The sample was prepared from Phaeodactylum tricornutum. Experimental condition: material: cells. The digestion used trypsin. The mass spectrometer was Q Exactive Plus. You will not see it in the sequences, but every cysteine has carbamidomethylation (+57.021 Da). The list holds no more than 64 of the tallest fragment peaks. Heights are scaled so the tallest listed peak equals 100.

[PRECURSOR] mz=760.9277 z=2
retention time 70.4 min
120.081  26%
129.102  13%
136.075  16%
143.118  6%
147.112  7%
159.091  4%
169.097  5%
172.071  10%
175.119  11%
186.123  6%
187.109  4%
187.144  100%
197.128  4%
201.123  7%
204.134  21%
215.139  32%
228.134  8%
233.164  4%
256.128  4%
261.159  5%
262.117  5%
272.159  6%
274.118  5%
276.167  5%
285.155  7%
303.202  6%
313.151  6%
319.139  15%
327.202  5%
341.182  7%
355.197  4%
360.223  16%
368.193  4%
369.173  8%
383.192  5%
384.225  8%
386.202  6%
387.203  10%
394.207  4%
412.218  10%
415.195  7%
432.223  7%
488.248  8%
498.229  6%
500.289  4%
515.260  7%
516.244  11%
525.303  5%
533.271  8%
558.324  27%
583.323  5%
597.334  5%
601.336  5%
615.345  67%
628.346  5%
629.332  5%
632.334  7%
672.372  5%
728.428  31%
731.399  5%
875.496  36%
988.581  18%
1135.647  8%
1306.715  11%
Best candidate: TLGNFLFLGPTGVGK
Estimated probability: 99%
Next best: nothing close
Formula: C72H113N17O19
Calculated mass: 1519.8399 Da
Error: +0.6 ppm
Matched intensity: 78%
Bond coverage: 12 of 14
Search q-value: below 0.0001
Protein: Uncharacterized protein (PHATRDRAFT_26173, B7FUC8)
Order not fixed by the main ion series: T1-L2, P10-T11
Fragment ions: 147.112 y1; 204.134 y2; 303.202 y3; 360.223 y4; 558.324 y6; 615.345 y7; 728.428 y8; 875.496 y9; 988.581 y10; 1135.647 y11; 1306.715 y13; 215.139 b2; 272.159 b3; 386.202 b4; 533.271 b5; 129.102 y1-H2O; 186.123 y2-H2O; 187.109 y2-NH3; 597.334 y7-H2O; 197.128 b2-H2O; 368.193 b4-H2O; 369.173 b4-NH3; 515.260 b5-H2O; 516.244 b5-NH3; 628.346 b6-H2O; 629.332 b6-NH3; 187.144 a2; 172.071 int(GN); 233.164 int(FL-CO); 256.128 int(GPT); 261.159 int(FL); 262.117 int(NF); 285.155 int(LGN); 313.151 int(GPTG); 319.139 int(GNF); 355.197 int(PTGV); 412.218 int(PTGVG); 432.223 int(LGNF); 120.081 imm(F)